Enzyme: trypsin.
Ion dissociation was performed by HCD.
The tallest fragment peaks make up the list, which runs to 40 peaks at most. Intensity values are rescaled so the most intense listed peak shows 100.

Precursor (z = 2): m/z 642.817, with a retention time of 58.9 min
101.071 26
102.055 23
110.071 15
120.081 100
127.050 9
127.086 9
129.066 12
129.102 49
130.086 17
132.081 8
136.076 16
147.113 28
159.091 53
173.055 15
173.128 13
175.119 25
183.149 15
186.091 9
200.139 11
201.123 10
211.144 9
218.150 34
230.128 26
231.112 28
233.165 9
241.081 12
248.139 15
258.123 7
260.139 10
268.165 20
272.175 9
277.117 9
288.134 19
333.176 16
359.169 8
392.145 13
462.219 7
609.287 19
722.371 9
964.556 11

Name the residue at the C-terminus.
Lysine, i.e. K.

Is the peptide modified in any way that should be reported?
No, none.

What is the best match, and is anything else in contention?
QFTWIFEDAK - very high

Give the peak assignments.
120.081 = imm F, 159.091 = imm W, 129.102 = y1-H2O, 218.150 = y2, 147.113 = y1, 101.071 = a1, 102.055 = imm E, 609.287 = y5, 288.134 = TW internal, 130.086 = y1-NH3, 333.176 = y3, 248.139 = a2, 392.145 = FED internal, 200.139 = y2-H2O, 201.123 = y2-NH3, 260.139 = TW-CO internal, 277.117 = FE internal, 722.371 = y6, 359.169 = b3-H2O, 258.123 = b2-H2O, 462.219 = y4

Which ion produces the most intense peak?
It is imm F at m/z 120.081: the immonium ion of phenylalanine.

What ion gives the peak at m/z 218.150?
m/z 218.150: y2, the last 2 residues (AK), charge 1+.

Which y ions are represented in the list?
y1, y2, y3, y4, y5 and y6.

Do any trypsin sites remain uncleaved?
No, none.